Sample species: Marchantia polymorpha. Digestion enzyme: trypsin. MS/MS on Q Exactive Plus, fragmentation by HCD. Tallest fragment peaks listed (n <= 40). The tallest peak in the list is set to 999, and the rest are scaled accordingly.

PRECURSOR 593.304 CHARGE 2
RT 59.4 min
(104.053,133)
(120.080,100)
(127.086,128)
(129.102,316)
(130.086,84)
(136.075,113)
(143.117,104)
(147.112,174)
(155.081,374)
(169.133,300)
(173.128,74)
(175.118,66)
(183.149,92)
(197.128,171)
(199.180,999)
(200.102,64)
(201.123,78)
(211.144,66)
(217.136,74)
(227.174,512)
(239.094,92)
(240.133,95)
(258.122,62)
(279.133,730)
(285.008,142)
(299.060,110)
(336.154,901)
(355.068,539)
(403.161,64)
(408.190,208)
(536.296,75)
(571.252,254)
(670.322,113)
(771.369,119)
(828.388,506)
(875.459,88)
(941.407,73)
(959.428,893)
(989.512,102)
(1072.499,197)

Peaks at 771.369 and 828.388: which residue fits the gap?
Taking the difference yields 57.019, in agreement with glycine (G), residue mass 57.021.

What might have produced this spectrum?
ILMGTVYC(cam)TK
Assignment confidence: 99%

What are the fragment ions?
m/z 147.11: y1
m/z 408.19: y3
m/z 571.25: y4
m/z 670.32: y5
m/z 771.37: y6
m/z 828.39: y7
m/z 959.43: y8
m/z 227.17: b2
m/z 129.10: y1-H2O
m/z 130.09: y1-NH3
m/z 199.18: a2
m/z 173.13: internal TV-CO
m/z 201.12: internal TV
m/z 104.05: imm(M)
m/z 136.08: imm(Y)

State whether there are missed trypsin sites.
No missed cleavages.